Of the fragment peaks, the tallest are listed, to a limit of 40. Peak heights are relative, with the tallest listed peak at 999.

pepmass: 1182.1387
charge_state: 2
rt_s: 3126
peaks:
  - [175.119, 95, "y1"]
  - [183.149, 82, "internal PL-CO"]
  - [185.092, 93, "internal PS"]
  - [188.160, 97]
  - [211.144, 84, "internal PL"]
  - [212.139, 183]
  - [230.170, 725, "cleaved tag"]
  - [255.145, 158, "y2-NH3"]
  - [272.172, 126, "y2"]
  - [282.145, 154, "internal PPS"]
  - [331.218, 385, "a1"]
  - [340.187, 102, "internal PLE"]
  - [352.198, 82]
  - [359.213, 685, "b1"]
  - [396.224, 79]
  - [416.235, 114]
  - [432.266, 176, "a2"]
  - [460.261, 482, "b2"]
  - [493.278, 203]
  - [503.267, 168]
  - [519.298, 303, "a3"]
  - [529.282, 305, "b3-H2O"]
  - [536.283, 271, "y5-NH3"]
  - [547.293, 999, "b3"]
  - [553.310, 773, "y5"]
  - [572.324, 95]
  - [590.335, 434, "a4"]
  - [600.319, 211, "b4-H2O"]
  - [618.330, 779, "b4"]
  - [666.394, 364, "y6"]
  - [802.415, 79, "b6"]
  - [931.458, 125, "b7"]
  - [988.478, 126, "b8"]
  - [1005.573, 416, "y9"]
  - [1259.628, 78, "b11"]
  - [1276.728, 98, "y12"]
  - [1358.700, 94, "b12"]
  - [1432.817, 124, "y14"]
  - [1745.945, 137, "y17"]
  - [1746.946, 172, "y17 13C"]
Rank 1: (+229.16)-ETSAPSEGVTAVPLEIPPSPR, 0.99
Modifications: a TMT 6/10/11-plex tag on the N-terminus
Error: +1.9 ppm
Matched intensity: 90%
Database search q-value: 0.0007
Protein match: Nascent polypeptide-associated complex subunit alpha, muscle-specific form (Naca, P70670)
Location: 1333-1353
Protein's organism: Mus musculus
Neutral mass: 2362.263 Da
Order not shown by the fragments: P5-S6, T10-A11, P13-E15, P17-S19

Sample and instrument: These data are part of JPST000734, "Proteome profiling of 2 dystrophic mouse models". The sample was sourced from Mus musculus. The sample: strain: C57BL/6 background; material: tibialis anterior muscle; health: mixed: healthy and Duchenne muscular dystrophy models; time: 16 weeks of age; multiplexed genotypes: wild type, mdx, mdx52 (3 mice each); fraction: IEF fraction 29. Protease: trypsin. Spectra from Q Exactive, fragmentation method HCD.